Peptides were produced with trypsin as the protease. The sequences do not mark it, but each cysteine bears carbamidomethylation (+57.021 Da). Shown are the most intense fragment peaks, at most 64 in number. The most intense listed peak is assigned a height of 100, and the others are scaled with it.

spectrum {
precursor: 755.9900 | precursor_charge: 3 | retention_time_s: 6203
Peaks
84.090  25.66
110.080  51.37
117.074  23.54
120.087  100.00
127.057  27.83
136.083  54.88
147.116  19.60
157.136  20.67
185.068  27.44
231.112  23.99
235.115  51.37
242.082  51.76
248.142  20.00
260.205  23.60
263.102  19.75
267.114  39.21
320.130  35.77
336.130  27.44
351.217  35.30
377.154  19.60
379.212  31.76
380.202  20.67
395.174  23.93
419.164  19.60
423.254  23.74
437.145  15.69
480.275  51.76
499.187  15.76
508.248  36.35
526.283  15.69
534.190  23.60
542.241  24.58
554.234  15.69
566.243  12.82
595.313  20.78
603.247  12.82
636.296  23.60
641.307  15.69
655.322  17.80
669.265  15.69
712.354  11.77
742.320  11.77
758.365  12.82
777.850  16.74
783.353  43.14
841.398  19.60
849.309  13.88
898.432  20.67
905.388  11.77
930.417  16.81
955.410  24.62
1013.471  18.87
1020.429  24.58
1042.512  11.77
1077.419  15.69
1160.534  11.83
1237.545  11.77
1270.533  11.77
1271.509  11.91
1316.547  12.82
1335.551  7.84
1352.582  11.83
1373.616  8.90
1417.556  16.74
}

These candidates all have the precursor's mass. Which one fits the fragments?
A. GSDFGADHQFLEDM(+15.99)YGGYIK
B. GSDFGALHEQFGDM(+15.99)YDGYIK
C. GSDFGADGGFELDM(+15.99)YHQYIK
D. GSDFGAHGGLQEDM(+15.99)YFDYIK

Answer: B

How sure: high
Annotation: y1 147.116; b3-H2O 242.082; y2 260.205; y3 423.254; y4 480.275; y5 595.313; y6 758.365; y7-CH4SO 841.398; y7 905.388; y16++ 930.417; y8 1020.429; y9 1077.419; y10-CH4SO 1160.534; y11-NH3 1335.551; y11 1352.582